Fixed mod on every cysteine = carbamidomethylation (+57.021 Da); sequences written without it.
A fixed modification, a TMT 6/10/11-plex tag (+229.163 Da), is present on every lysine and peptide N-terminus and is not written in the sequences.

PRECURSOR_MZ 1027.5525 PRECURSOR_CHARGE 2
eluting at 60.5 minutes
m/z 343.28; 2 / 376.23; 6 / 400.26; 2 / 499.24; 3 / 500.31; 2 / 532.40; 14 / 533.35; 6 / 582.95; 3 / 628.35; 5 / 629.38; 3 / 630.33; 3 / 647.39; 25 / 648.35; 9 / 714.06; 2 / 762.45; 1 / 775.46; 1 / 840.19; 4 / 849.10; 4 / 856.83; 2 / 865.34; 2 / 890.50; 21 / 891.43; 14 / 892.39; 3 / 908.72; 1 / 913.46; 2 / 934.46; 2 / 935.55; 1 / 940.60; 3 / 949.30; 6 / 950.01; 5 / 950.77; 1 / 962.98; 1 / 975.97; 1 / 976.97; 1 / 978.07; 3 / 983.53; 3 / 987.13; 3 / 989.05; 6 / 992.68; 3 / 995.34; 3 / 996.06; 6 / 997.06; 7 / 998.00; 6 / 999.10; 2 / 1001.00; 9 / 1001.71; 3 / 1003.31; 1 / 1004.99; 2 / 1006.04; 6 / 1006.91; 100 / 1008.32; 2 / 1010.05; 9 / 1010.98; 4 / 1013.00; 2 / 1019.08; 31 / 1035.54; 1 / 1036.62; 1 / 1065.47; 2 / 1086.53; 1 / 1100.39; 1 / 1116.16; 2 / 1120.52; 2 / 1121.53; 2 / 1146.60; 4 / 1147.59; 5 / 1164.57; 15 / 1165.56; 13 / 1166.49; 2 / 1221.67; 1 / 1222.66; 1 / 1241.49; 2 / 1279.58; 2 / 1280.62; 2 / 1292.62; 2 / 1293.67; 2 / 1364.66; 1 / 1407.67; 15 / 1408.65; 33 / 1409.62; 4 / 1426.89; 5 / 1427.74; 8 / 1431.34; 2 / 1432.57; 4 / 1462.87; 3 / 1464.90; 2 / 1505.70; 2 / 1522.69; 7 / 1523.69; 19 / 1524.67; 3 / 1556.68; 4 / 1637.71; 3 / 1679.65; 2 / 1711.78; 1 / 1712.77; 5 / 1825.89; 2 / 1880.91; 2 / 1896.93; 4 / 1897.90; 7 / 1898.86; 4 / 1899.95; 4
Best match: LGVEFDETTADDRK (confident)
Modified residues: only the fixed ones
Chemical formula: C83[13C]8H146N20[15N]2O31
Monoisotopic mass: 2053.0733 Da
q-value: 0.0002
Source protein: Fatty acid-binding protein, heart (FABP3, P05413)
Residues: 67-80
Species: Homo sapiens
Observed mass: 2053.090 Da
Assignments: 376.23 y(1) +K, 532.40 y(2) +R, 647.39 y(3) +D, 762.45 y(4) +D, 934.46 y(6) +TA, 1164.57 y(8) +ET, 582.95 y(8) 2+, 714.06 y(10) 2+ +FD, 343.28 b(1) +L, 499.24 b(3) +GV, 628.35 b(4) +E, 890.50 b(6) +FD, 1120.52 b(8) +ET, 1292.62 b(10) +TA, 1407.67 b(11) +D, 1522.69 b(12) +D, 1146.60 y(8)-H2O, 1147.59 y(8)-NH3, 1408.65 y(10)-H2O, 1637.71 y(12)-NH3, 533.35 y(2) 13C, 648.35 y(3) 13C, 891.43 b(6) 13C, 935.55 y(6) 13C, 1165.56 y(8) 13C

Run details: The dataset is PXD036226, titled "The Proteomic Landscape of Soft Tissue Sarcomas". Species sampled: Homo sapiens. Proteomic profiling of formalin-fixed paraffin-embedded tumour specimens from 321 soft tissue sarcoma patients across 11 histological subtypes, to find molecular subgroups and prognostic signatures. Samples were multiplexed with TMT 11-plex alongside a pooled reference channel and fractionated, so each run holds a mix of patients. Sample conditions: material: formalin-fixed paraffin-embedded tumour tissue; clinical group: soft tissue sarcoma; mixed: 10 sarcoma patient samples plus pooled reference; fraction: high-pH fraction 05. The digestion used trypsin. How were the spectra acquired? On Orbitrap Fusion Lumos, using CID. MS2 resolution: low (0.5 m/z tolerance).